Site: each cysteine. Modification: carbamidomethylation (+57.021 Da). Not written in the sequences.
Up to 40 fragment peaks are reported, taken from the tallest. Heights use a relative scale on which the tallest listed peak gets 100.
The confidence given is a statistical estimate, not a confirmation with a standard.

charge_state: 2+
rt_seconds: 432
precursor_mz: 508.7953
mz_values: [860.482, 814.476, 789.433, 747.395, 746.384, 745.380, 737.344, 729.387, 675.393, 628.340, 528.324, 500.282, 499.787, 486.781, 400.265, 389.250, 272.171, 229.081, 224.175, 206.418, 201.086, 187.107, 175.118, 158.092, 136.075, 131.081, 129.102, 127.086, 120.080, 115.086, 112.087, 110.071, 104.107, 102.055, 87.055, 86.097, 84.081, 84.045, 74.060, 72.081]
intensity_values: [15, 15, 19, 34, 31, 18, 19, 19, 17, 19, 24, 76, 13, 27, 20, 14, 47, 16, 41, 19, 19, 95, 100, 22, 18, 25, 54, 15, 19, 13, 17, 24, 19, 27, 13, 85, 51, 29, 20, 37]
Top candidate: RITQETIR
Est. probability: 0.99
Elemental formula: C42H77N15O14
Calculated monoisotopic mass: 1015.5774 Da
Bonds covered: 5 of 7
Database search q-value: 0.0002
Protein match: Titin (Ttn, A2ASS6)
Position in protein: 550-557
Species: Mus musculus
Precursor neutral mass: 1015.576 Da
Labelled peaks: imm(T) (74.060), imm(E-H2O) (84.045), imm(L/I) (86.097), imm(E) (102.055), imm(R-NH3) (112.087), y1-NH3 (158.092), y1 (175.118), y3 (389.250), precursor-H2O(2+) (499.787), precursor-NH3(2+) (500.282), b5 (628.340), b6 (729.387), y6 (747.395), y7 (860.482)

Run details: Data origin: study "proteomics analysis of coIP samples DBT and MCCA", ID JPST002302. The sample was sourced from Mus musculus. Recorded for this sample: genotype: wild type; treatment: anti-MCCA antibody pull-down. Proteolytic enzyme: trypsin. Acquisition: HCD on Q Exactive.